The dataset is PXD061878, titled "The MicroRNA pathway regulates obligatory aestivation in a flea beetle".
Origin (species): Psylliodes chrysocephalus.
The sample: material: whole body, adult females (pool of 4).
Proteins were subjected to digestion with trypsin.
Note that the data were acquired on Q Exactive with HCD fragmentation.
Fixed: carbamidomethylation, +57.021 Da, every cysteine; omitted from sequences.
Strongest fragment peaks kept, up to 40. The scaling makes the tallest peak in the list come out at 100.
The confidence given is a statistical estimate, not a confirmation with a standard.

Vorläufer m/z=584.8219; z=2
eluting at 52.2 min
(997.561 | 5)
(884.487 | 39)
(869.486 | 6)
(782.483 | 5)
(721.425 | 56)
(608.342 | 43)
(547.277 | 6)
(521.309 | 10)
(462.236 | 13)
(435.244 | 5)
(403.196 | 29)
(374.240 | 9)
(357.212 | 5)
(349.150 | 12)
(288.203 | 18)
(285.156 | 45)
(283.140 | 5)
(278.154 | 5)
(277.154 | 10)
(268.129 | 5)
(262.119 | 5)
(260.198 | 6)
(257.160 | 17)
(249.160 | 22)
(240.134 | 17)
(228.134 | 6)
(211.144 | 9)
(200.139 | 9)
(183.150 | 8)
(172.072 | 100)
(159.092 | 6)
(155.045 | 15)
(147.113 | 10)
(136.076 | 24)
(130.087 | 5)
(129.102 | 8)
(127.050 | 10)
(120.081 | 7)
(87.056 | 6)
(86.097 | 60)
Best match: GNLYISFNIK
ID confidence: 0.99
Next best: -
Modified residues: none | Precursor error: +0.4 ppm | Intensity explained: 80% | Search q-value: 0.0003 | Source protein: Uncharacterized protein (PSYICH_LOCUS5357, A0A9P0GCF9) | Position in protein: 327-336 | Species: Psylliodes chrysocephalus
Fragment matches:
L/I immonium	86.10
N immonium	87.06
F immonium	120.08
y1-H2O+	129.10
y1-NH3+	130.09
Y immonium	136.08
y1+	147.11
b2-NH3+	155.05
b2+	172.07
internal NL-CO	200.14
internal NL	228.13
internal LY-CO	249.16
a3+	257.16
y2+	260.20
internal FN	262.12
b3-NH3+	268.13
internal LY	277.15
b3+	285.16
internal SFN	349.15
y3-NH3+	357.21
y3+	374.24
internal ISFN	462.24
y4+	521.31
y5+	608.34
y6+	721.43
y7+	884.49